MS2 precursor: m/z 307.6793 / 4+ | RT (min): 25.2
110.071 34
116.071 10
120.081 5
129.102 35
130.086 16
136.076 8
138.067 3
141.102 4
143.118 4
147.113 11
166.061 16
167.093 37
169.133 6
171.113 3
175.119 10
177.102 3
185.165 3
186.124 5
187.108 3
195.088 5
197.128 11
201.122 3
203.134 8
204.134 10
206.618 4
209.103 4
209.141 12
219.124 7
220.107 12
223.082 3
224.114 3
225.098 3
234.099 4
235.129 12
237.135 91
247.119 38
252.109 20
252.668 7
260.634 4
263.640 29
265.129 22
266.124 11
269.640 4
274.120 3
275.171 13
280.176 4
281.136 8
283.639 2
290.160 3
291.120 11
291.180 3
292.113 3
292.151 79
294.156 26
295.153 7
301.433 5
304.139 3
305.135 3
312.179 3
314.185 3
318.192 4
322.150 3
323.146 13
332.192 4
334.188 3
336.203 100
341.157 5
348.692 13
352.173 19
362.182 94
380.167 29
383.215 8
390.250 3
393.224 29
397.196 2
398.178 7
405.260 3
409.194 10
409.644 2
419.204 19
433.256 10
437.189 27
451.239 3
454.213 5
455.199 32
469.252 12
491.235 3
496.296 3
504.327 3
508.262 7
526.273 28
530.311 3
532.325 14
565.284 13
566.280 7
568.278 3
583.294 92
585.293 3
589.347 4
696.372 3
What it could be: {"VHVPVIGGH[Carbamidomethyl]AGK": "75%"}
Measured neutral mass: 1226.688 Da
Ions assigned: {"b3": 336.203, "y6": 583.294, "b2": 237.135, "y6(2+)": 292.151, "y1-18": 129.102, "imm H": 110.071, "internal GGH[Carbamidomethyl]A": 380.167, "y5(2+)": 263.640, "y5": 526.273, "internal GH[Carbamidomethyl]": 252.109, "y1-17": 130.086, "b5": 532.325, "y3": 275.171, "y7(2+)": 348.692, "internal GH[Carbamidomethyl]A": 323.146, "a2": 209.141, "y4(2+)": 235.129, "y4": 469.252, "y1": 147.113, "internal VP": 197.128, "internal H[Carbamidomethyl]A": 266.124, "y2": 204.134, "b4": 433.256, "b2-18": 219.124, "internal VP-28": 169.133, "y2-18": 186.124, "b3-18": 318.192, "internal IG-28": 143.118, "internal IG": 171.113, "a5": 504.327, "y4-18": 451.239, "a4": 405.260, "y7": 696.372, "internal HVP": 334.188, "internal GH[Carbamidomethyl]-28": 224.114, "y2-17": 187.108, "y6-17(2+)": 283.639}

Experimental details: Sample origin: Equus caballus. Sample conditions: material: embryo (conceptus). The digest was prepared with trypsin. Which instrument and fragmentation? Q Exactive HF and HCD.